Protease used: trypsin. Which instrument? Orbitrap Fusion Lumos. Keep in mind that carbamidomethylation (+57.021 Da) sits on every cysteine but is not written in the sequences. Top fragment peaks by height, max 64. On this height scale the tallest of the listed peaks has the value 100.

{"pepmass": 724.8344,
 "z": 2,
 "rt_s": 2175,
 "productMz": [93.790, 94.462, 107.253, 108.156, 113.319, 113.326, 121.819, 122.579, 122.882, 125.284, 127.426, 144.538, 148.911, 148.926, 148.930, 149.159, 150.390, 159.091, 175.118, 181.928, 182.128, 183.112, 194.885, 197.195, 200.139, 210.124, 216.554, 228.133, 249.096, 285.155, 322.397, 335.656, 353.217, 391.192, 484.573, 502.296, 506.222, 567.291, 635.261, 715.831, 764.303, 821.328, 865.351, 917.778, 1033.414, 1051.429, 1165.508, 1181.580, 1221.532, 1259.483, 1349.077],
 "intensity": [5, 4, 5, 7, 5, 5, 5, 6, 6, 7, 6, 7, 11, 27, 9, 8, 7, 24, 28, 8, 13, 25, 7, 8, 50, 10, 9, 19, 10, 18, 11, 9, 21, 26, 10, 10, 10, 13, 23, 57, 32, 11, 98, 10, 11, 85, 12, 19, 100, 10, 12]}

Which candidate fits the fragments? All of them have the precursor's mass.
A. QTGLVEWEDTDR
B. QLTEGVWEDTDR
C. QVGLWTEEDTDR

Answer: C
b and y ions that find a matching peak: 5 for A, 5 for B and 10 for C.

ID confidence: confident, 99%
Peak assignments: 159.09 [W immonium] | 175.12 [y1] | 200.14 [a2] | 210.12 [b2-H2O] | 228.13 [b2] | 285.16 [b3] | 391.19 [y3] | 506.22 [y4] | 567.29 [b5-NH3] | 635.26 [y5] | 715.83 [p-H2O^2] | 764.30 [y6] | 865.35 [y7] | 1033.41 [y8-H2O] | 1051.43 [y8] | 1221.53 [y10]